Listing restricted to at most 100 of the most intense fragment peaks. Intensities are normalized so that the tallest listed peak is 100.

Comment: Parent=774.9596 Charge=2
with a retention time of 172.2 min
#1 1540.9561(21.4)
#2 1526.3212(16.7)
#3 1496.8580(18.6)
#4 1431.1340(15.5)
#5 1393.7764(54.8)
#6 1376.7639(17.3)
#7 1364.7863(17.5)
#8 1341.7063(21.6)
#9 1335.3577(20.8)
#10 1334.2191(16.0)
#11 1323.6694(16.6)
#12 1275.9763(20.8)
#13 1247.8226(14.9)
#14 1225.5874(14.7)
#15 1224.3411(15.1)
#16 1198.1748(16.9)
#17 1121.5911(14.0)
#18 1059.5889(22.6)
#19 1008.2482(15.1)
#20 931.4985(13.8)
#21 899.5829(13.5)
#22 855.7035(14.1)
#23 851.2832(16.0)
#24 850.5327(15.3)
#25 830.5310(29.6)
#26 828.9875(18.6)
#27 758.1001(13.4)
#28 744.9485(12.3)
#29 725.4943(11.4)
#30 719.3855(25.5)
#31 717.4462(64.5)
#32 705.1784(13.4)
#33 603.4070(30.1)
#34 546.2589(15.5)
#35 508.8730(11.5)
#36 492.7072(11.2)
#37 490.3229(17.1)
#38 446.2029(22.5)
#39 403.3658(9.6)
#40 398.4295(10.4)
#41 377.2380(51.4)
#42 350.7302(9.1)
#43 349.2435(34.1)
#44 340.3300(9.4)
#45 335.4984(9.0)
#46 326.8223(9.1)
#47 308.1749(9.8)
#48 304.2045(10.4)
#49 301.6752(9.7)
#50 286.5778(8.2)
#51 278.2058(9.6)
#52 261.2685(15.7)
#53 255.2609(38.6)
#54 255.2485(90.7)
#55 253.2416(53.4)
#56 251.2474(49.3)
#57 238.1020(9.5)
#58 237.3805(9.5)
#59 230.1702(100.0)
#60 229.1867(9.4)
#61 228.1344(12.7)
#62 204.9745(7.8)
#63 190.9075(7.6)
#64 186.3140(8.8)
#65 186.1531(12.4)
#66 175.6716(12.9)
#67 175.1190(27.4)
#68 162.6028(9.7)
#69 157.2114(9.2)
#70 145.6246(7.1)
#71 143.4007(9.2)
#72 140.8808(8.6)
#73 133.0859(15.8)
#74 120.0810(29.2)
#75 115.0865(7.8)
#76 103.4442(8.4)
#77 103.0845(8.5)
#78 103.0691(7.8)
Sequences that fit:
1) [+229.1629]-FILNLPSFNVR, very high
Molecular formula: C71[13C]4H118N17[15N]O17
Calculated monoisotopic mass: 1547.9027 Da
Precursor error: +1.3 ppm
Share of listed intensity explained: 30%
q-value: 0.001
Protein match: Proteasome subunit beta (A0A3Q2D826)
Residues: 171-181
Protein's organism: Cyprinodon variegatus
Order not fixed by the main ion series: P6-V10
Fragment matches: immonium F 120.0810, y1 175.1190, cleaved tag 230.1702, a1 349.2435, b1 377.2380, internal-PSFN 446.2029, b2 490.3229, b3 603.4070, b4 717.4462, y6 719.3855, b5 830.5310, y9 1059.5889

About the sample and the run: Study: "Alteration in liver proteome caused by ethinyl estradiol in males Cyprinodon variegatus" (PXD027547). Sampled organism(s): Cyprinodon variegatus. Experimental condition: run type: fraction series; material: liver; sex: male; TMT mix: 5 ethinyl estradiol 100 ng/L pools and 5 solvent control (DMSO) pools; time: 7 days exposure. Enzyme: trypsin. The mass spectrometer was LTQ Orbitrap Elite.